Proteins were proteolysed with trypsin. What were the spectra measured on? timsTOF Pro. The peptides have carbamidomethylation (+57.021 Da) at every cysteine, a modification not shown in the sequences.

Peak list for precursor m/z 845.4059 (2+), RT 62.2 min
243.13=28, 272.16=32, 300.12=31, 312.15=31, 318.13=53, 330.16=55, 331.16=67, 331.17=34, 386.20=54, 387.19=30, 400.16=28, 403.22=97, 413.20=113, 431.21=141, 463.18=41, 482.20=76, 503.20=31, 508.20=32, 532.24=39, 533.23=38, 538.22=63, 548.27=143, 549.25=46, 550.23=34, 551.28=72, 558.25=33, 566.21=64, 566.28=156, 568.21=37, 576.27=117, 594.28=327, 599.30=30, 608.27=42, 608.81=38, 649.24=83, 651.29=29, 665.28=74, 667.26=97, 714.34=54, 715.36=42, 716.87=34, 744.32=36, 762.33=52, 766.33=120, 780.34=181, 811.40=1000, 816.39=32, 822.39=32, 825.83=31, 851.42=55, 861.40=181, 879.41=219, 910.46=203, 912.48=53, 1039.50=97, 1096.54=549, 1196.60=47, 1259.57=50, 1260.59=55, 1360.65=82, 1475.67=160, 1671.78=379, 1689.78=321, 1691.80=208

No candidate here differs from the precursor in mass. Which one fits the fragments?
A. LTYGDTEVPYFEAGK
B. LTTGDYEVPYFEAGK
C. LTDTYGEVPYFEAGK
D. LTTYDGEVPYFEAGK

Answer: C
For the b and y ions, the match counts are 9 for A, 9 for B, 14 for C and 11 for D.

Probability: 99%
Ion assignments: 551.28 y5; 714.34 y6; 811.40 y7; 910.46 y8; 1039.50 y9; 1096.54 y10; 1259.57 y11; 1360.65 y12; 1475.67 y13; 431.21 b4; 594.28 b5; 651.29 b6; 780.34 b7; 879.41 b8; 386.20 y4-18; 387.19 y4-17; 312.15 b3-18; 413.20 b4-18; 576.27 b5-18; 762.33 b7-18; 861.40 b8-18; 403.22 a4; 566.28 a5; 851.42 a8; 300.12 int(TDT-18); 318.13 int(TDT); 608.27 int(PYFEA); 1260.59 y11 isotope